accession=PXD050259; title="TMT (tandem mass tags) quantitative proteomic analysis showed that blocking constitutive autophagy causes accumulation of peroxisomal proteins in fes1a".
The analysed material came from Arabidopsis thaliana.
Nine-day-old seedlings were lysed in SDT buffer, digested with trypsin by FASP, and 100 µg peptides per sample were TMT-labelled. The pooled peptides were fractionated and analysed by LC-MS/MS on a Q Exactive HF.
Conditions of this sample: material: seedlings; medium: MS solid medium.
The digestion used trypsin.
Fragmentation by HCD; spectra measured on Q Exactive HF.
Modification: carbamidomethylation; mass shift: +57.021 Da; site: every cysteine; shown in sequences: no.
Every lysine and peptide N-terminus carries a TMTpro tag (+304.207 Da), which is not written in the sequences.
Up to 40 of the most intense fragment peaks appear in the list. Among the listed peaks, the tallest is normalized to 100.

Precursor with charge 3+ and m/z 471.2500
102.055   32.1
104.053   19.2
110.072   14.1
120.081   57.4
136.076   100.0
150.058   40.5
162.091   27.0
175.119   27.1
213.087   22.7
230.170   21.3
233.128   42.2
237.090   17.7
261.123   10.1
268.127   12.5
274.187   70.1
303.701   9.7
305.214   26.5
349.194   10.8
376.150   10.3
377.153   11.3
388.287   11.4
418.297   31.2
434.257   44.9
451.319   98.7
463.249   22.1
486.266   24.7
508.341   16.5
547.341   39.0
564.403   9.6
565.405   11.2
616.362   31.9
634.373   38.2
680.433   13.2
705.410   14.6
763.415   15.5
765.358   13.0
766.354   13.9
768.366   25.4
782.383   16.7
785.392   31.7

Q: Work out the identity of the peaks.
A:
- 175.119: y1
- 274.187: y2
- 486.266: y4
- 434.257: b1
- 547.341: b2
- 634.373: b3
- 763.415: b4
- 616.362: b3-18
- 376.150: int YPD
- 102.055: imm. E
- 136.076: imm. Y
- 305.214: cleaved tag

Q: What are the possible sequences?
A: ELSEYPDVR [99%]

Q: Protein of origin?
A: Protein CHLORORESPIRATORY REDUCTION 6, chloroplastic (CRR6, O82258), residues 139 to 147 (other genes whose proteins hold it: 2).